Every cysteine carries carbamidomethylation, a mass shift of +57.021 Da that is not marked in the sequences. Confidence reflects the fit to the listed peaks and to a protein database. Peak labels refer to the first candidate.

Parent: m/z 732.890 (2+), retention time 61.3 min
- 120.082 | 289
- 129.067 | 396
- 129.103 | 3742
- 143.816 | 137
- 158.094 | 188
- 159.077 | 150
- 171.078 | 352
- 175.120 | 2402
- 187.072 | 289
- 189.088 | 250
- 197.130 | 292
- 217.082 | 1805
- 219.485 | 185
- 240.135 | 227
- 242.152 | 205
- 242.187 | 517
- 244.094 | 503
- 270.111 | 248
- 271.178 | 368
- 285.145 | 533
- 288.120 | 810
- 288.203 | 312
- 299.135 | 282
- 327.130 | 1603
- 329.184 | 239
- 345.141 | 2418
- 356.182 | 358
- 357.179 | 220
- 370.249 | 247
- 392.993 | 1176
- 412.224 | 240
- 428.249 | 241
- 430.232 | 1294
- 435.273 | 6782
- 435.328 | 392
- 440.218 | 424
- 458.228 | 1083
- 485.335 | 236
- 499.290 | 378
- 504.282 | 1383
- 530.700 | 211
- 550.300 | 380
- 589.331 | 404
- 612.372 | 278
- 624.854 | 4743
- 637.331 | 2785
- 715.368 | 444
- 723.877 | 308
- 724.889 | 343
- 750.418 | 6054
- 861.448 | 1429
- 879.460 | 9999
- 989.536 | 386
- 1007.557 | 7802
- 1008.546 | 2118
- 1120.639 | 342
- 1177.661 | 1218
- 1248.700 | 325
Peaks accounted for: 175.120 is y1 +R; 288.203 is y2 +L; 435.273 is y3 +F; 550.300 is y4 +D; 637.331 is y5 +S; 750.418 is y6 +L; 879.460 is y7 +E; 1007.557 is y8 +K; 504.282 is y8^2+; 1120.639 is y9 +L; 1177.661 is y10 +G; 589.331 is y10^2+; 1248.700 is y11 +A; 624.854 is y11^2+; 217.082 is b2 +TD; 288.120 is b3 +A; 345.141 is b4 +G; 458.228 is b5 +L; 715.368 is b7 +KE; 158.094 is y1-17; 271.178 is y2-17; 861.448 is y7-18; 989.536 is y8-18; 270.111 is b3-18; 327.130 is b4-18; 440.218 is b5-18; 189.088 is a2; 430.232 is a5; 129.067 is AG internal; 159.077 is DA-28 internal; 187.072 is DA internal; 242.152 is AGL internal; 242.187 is LK internal; 244.094 is DAG internal; 357.179 is DAGL internal; 370.249 is AGLK internal; 428.249 is GLKE internal; 120.082 is Imm-F
Likeliest peptide: TDAGLKELSDFLR
Estimated confidence: 0.99
Lower-ranked matches: -
Modified residues: none | Formula: C64H105N17O22 | Calculated monoisotopic mass: 1463.7620 Da | Share of listed intensity explained: 83% | Cleavages seen: 11 of 12 | Protein's organism: Homo sapiens | Precursor neutral mass: 1463.765 Da

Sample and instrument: The sample material stems from Homo sapiens. Note that fragmentation was by HCD.